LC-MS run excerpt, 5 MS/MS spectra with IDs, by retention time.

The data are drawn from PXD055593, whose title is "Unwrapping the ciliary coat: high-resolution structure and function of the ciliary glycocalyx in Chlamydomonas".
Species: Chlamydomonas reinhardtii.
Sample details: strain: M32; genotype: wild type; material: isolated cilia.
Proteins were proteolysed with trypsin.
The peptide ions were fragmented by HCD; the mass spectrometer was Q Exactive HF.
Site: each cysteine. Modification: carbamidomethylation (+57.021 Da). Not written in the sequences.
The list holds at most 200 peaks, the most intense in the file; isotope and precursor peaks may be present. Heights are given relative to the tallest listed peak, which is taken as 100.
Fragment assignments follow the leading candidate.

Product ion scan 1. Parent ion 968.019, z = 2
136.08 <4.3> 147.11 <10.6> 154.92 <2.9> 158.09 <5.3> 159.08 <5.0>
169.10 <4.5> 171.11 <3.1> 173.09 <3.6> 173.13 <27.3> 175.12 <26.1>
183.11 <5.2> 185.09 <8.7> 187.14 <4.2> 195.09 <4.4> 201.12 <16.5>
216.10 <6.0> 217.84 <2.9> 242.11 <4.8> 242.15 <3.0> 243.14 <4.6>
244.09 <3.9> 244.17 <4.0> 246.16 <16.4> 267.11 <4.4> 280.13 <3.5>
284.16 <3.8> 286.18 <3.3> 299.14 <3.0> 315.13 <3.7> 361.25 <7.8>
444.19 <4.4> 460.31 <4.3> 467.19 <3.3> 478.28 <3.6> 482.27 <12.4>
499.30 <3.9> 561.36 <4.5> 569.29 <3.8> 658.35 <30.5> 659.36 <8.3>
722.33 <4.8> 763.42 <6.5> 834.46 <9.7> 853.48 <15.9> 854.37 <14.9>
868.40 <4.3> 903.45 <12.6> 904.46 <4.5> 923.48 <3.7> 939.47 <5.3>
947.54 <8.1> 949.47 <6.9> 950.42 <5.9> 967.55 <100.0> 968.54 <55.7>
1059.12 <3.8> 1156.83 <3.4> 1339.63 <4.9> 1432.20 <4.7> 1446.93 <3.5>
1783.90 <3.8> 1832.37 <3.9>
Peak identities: 147.11 (y1); 361.25 (y3); 460.31 (y4); 561.36 (y5); 763.42 (y7); 834.46 (y8); 947.54 (y9); 201.12 (b2); 183.11 (b2-18); 284.16 (b3-18); 173.13 (a2); 315.13 (internal NEA)
Ranking: {"TVTGTTNEALLASDTVTLK": "fairly high, 90%"}
Explained intensity: 19%
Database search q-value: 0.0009

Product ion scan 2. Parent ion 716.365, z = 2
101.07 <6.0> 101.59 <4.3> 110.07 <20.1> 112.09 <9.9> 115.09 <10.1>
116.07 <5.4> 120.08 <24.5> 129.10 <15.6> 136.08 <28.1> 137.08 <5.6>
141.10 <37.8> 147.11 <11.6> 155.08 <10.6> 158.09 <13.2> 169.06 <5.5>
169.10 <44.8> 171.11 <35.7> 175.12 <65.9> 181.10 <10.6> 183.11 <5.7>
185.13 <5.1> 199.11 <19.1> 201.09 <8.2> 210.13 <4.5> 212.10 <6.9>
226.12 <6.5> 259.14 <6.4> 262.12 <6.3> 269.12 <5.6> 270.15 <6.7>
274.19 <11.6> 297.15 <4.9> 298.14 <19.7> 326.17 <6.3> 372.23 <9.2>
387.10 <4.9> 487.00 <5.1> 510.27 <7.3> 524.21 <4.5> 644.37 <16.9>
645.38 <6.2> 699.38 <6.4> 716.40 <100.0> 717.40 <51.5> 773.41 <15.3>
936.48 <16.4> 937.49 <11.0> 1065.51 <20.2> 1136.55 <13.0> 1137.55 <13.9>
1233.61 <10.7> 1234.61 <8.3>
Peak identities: 175.12 (y1); 644.37 (y6); 773.41 (y7); 936.48 (y8); 1065.51 (y9); 1136.55 (y10); 1233.61 (y11); 199.11 (b2); 158.09 (y1-17); 181.10 (b2-18); 171.11 (a2); 141.10 (internal PA-28); 169.10 (internal PA); 201.09 (internal AE); 270.15 (internal TPA); 298.14 (internal PAE); 112.09 (imm R-17); 136.08 (imm Y); 137.08 (imm Y isotope); 645.38 (y6 isotope); 1137.55 (y10 isotope); 1234.61 (y11 isotope)
Ranking: {"PTPAEYEAVVAER": "high, 99%"}
Explained intensity: 53%
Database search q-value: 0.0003

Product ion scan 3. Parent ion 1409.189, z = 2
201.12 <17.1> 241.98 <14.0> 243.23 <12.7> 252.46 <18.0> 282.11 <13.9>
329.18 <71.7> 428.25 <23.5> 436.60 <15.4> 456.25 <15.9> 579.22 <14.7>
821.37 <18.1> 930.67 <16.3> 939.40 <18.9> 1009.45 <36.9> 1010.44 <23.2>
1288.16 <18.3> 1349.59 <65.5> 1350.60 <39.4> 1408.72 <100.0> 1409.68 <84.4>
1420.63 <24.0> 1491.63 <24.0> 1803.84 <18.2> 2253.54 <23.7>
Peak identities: 821.37 (y6); 1009.45 (y8); 1349.59 (y11); 1420.63 (y12); 1803.84 (y16); 201.12 (b2); 329.18 (b3); 428.25 (b4); 456.25 (internal QVLD); 1010.44 (y8 isotope); 1350.60 (y11 isotope)
Ranking: {"SLQVLDLEDAQLAAPQDSTYQHMSR isolated at M+1": "fairly high, 90%"}
Explained intensity: 49%
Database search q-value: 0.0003

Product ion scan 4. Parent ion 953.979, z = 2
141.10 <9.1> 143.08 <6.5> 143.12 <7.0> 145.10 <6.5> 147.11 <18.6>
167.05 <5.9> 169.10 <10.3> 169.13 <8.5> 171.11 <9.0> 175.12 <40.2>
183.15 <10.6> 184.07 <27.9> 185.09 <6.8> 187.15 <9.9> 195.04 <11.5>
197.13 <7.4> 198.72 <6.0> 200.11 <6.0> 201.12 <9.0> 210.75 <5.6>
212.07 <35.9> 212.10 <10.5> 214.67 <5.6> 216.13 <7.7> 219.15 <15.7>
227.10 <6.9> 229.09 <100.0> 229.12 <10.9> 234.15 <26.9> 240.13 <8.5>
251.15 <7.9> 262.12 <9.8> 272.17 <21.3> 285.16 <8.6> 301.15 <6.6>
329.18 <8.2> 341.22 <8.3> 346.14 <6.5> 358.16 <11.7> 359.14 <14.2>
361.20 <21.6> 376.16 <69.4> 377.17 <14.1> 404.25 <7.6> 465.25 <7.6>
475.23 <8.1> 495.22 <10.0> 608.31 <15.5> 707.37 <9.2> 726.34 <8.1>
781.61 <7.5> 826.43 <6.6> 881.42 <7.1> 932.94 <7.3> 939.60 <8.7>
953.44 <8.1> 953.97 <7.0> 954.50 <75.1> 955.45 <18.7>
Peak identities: 147.11 (y1); 234.15 (y2); 726.34 (y6); 229.09 (b2); 376.16 (b3); 475.23 (b4); 216.13 (y2-18); 212.07 (b2-17); 358.16 (b3-18); 359.14 (b3-17); 953.97 (precursor(2+)); 251.15 (internal LH); 262.12 (internal NF); 346.14 (internal VMD); 465.25 (internal DLHV); 495.22 (internal EDLH); 377.17 (b3 isotope)
Ranking: {"NNFVLEDLHVMDFVSK": "fairly high, 85%"}
Explained intensity: 42%
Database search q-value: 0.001

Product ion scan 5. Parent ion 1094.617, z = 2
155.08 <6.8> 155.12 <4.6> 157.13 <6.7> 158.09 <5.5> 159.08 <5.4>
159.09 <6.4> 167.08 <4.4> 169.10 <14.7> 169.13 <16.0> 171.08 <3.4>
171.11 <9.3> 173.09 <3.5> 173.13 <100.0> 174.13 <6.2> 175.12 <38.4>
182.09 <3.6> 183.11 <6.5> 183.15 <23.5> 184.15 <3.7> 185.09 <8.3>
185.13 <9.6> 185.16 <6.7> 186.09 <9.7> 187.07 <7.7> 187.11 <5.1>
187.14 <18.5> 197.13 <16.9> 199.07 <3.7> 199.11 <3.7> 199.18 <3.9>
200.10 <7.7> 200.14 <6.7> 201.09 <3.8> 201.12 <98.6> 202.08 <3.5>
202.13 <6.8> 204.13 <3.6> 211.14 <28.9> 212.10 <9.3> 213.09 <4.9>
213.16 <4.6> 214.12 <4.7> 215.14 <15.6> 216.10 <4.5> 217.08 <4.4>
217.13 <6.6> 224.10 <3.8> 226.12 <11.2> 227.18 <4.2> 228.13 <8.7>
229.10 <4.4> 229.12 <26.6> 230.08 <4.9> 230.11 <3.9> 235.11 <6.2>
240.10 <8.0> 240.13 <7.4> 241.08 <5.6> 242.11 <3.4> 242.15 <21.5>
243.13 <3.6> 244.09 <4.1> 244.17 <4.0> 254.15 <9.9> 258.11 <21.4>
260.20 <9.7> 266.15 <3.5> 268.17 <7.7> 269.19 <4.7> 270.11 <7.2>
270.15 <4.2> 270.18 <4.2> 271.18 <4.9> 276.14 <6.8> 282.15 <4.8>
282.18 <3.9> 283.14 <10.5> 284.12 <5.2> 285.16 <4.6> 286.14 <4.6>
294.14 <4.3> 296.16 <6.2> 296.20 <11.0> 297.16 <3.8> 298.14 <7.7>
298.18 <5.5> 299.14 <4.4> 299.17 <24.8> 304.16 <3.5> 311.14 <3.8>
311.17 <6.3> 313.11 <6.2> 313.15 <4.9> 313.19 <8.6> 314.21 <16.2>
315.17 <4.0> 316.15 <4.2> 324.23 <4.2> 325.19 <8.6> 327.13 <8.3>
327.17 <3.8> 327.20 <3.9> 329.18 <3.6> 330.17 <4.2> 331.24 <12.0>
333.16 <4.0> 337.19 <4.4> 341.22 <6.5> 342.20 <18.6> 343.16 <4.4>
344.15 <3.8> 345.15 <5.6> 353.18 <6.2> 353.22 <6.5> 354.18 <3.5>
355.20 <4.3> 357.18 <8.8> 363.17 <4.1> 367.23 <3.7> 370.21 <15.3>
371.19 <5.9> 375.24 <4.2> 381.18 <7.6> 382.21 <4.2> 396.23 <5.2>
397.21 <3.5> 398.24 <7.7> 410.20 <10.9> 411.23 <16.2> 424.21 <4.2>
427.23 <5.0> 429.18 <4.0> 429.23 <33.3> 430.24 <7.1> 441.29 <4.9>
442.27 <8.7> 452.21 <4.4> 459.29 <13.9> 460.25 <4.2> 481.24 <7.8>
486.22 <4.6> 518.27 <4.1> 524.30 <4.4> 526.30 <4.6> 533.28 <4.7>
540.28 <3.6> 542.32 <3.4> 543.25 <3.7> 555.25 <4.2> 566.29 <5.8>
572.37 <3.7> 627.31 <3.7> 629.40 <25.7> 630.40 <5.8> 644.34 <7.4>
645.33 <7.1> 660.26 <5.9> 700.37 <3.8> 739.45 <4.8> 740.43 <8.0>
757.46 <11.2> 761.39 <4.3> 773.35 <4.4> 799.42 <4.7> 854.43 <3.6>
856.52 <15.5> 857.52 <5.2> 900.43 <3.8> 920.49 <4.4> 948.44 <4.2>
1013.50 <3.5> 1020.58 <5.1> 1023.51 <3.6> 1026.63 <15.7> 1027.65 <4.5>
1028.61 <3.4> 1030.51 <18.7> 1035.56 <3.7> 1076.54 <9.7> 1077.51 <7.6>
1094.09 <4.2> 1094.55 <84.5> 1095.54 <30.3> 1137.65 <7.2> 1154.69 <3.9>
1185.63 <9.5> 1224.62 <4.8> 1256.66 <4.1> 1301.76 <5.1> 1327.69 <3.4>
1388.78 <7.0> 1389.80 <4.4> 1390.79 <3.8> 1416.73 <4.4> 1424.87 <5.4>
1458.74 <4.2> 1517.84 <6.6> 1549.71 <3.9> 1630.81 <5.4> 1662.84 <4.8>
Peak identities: 260.20 (y2); 331.24 (y3); 459.29 (y4); 572.37 (y5); 629.40 (y6); 757.46 (y7); 856.52 (y8); 1026.63 (y10); 1154.69 (y11); 1301.76 (y12); 1388.78 (y13); 1517.84 (y14); 201.12 (b2); 314.21 (b3); 429.23 (b4); 542.32 (b5); 799.42 (b7); 442.27 (y4-17); 740.43 (y7-17); 1137.65 (y11-17); 183.11 (b2-18); 296.20 (b3-18); 411.23 (b4-18); 524.30 (b5-18); 173.13 (a2); 270.18 (internal GLV); 285.16 (internal VQG); 299.17 (internal QGL); 313.19 (internal LQA); 333.16 (internal FQG); 341.22 (internal LVQ); 342.20 (internal ILD); 353.18 (internal IQE-18); 357.18 (internal DIQ); 363.17 (internal SFQ); 370.21 (internal GLQA); 371.19 (internal IQE); 398.24 (internal QGLV); 427.23 (internal QGLQ); 486.22 (internal DIQE); 174.13 (a2 isotope); 202.13 (b2 isotope); 430.24 (b4 isotope); 630.40 (y6 isotope); 857.52 (y8 isotope)
Ranking: {"SILDIQESFQGLVQGLQALK isolated at M+1": "high, 98%"}
Explained intensity: 35%
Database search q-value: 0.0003